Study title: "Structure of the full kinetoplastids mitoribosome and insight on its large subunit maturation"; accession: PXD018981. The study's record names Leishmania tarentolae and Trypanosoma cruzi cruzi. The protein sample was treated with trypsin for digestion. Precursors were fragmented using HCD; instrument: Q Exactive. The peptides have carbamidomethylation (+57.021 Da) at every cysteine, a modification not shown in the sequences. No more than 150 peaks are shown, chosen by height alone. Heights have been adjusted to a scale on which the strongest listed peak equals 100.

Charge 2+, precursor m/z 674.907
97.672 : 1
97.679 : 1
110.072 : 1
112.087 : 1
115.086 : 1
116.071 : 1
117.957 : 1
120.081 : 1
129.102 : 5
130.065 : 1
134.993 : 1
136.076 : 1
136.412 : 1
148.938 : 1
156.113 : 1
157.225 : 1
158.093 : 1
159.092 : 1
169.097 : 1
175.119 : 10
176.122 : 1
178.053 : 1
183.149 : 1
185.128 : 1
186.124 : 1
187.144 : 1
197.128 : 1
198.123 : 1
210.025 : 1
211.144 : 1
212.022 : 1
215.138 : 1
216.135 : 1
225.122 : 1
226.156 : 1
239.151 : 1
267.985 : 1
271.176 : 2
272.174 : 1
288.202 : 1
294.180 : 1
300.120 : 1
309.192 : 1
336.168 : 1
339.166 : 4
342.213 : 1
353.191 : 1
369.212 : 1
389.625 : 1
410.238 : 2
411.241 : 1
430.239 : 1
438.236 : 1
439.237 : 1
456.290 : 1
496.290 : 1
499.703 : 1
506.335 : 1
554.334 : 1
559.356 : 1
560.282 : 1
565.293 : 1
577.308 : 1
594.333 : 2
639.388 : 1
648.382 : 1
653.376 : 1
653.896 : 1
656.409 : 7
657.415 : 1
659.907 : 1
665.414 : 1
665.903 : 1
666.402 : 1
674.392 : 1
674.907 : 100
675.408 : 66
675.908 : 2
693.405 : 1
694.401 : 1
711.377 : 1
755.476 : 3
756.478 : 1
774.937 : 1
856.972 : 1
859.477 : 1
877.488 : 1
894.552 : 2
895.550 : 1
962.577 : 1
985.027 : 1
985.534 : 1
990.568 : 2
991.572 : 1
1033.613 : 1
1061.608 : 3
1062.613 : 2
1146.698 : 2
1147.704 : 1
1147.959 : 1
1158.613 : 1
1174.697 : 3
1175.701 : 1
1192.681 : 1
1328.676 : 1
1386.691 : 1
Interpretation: [Gln->pyro-Glu]-QLNVRVPSLALR (prob. 0.99)
Mods: cyclisation to pyroglutamate on the N-terminus | Molecular formula: C60H105N19O16 | Theoretical neutral mass: 1347.7987 Da | Protein's organism: Leishmania tarentolae | Measured neutral mass: 1347.799 Da | Order taken from the database: Q1-L2
Matched peaks: 175.119: y1, 288.202: y2, 559.356: y5, 656.409: y6, 755.476: y7, 456.290: y8++, 225.122: b2, 339.166: b3, 438.236: b4, 594.333: b5, 693.405: b6, 877.488: b8, 990.568: b9, 1061.608: b10, 1174.697: b11, 158.093: y1-NH3, 271.176: y2-NH3, 342.213: y3-NH3, 639.388: y6-NH3, 894.552: y8-NH3, 554.334: y10-NH3++, 577.308: b5-NH3, 859.477: b8-H2O, 430.239: b8-H2O++, 197.128: a2, 410.238: a4, 962.577: a9, 1033.613: a10, 1146.698: a11, 665.903: parent-H2O++, 674.907: parent++, 185.128: int(LA), 369.212: int(PSLA), 112.087: immonium R-NH3, 176.122: y1 isotope, 411.241: a4 isotope, 439.237: b4 isotope, 657.415: y6 isotope, 666.402: parent-H2O++ isotope, 675.408: parent++ isotope, 675.908: parent++ 2nd isotope, 756.478: y7 isotope, 895.550: y8-NH3 isotope, 991.572: b9 isotope, 1062.613: b10 isotope, 1147.704: a11 isotope, 1175.701: b11 isotope